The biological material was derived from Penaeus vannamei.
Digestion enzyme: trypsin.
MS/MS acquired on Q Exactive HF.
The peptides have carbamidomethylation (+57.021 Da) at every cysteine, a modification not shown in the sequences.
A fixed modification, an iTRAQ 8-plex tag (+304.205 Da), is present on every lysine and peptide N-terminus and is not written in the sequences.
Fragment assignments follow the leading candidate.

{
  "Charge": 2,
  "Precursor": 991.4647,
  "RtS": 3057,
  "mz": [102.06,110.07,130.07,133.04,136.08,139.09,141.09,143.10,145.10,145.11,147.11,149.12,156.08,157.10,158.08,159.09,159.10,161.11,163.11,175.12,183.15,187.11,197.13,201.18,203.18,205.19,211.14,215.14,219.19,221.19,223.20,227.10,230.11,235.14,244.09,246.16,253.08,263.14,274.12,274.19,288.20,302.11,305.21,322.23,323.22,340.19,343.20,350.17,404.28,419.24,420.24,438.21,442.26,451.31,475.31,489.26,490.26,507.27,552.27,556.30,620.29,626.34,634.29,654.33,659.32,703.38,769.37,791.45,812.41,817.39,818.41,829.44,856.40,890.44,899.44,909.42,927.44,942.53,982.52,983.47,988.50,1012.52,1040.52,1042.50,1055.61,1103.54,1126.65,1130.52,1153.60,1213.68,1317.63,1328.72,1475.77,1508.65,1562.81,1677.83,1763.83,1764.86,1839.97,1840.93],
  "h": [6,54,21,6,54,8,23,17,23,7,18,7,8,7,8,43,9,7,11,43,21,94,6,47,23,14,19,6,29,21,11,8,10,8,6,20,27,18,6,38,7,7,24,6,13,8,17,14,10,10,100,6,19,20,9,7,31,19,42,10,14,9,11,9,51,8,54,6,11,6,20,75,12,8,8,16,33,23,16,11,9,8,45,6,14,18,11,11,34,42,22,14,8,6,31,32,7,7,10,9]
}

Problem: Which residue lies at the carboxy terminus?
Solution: Alanine (A).

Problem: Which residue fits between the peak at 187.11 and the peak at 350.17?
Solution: Delta = 163.06; match: tyrosine (Y) (residue mass 163.06).

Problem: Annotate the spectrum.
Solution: 187.11 = y2+ +PA, 350.17 = y3+ +Y, 442.26 = b1+ +H, 703.38 = b3+ +NF, 818.41 = b4+ +D, 988.50 = b6+ +GL, 1103.54 = b7+ +D, 552.27 = b7++, 1317.63 = b9+ +VD, 659.32 = b9++, 102.06 = imm(E), 110.07 = imm(H), 136.08 = imm(Y), 159.09 = imm(W), 305.21 = cleaved tag

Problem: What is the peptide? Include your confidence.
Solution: HNFDGLDVDWEYPA
Est. probability: 99%
Alternative assignments: none

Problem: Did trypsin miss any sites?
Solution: No.

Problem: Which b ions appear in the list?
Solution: b1, b3, b4, b6, b7 and b9.